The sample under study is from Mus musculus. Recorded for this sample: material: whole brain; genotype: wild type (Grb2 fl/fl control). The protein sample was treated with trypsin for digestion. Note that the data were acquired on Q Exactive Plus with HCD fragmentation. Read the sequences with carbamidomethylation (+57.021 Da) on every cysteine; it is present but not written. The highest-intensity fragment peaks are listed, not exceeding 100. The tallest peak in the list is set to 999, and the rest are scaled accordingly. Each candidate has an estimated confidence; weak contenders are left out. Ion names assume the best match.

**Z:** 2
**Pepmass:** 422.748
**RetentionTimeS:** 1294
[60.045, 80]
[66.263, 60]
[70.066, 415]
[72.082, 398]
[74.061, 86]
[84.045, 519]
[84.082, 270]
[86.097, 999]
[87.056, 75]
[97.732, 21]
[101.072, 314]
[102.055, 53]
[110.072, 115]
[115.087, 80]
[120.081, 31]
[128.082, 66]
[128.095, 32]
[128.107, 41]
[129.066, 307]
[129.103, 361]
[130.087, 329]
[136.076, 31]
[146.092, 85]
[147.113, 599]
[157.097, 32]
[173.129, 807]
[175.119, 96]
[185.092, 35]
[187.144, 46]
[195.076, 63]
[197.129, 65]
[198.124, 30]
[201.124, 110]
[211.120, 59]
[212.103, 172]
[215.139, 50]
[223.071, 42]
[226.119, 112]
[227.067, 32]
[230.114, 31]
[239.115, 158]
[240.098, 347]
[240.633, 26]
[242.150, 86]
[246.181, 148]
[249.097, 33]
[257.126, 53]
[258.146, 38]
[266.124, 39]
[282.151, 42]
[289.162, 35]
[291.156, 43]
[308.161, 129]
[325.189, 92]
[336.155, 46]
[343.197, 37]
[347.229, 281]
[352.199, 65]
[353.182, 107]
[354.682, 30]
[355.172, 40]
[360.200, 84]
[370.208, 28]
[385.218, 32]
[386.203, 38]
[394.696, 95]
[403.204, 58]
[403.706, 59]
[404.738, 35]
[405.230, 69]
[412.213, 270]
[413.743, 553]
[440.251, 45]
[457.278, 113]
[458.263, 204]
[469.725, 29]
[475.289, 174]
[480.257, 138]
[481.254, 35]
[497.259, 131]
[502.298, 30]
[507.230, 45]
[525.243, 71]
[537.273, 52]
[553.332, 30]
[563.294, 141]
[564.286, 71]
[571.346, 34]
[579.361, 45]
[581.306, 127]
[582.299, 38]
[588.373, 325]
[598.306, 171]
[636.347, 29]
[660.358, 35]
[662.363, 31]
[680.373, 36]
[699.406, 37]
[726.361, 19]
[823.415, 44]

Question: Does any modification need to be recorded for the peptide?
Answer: No, none.

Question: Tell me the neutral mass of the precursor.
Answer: Neutral mass: 843.481 Da; formula: (m/z − 1.00728) × 2.

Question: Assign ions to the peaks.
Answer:
y1+ +K	147.113
y2+ +V	246.181
y3+ +T	347.229
y4+ +Q	475.289
y5+ +L	588.373
b2+ +QQ	257.126
b3+ +L	370.208
y1-H2O+	129.103
y1-NH3+	130.087
y4-H2O+	457.278
y4-NH3+	458.263
y5-NH3+	571.346
y6-NH3+	699.406
b2-H2O+	239.115
b2-NH3+	240.098
b3-H2O+	352.199
b3-NH3+	353.182
b4-H2O+	480.257
b5-H2O+	581.306
b6-H2O+	680.373
a1+	101.072
prec-H2O++	413.743
int. TV-CO	173.129
int. TV	201.124
int. QT-H2O	212.103
int. QT	230.114
int. QL	242.150
int. LQT-H2O	325.189
int. LQT	343.197
V immonium	72.082
T immonium	74.061
Q-NH3 immonium	84.045
K-NH3 immonium	84.082
L/I immonium	86.097

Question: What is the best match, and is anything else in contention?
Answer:
1) QQLQTVK	99%

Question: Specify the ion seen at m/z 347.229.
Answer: m/z 347.229 represents y3+, namely the last 3 residues (TVK), charge 1+.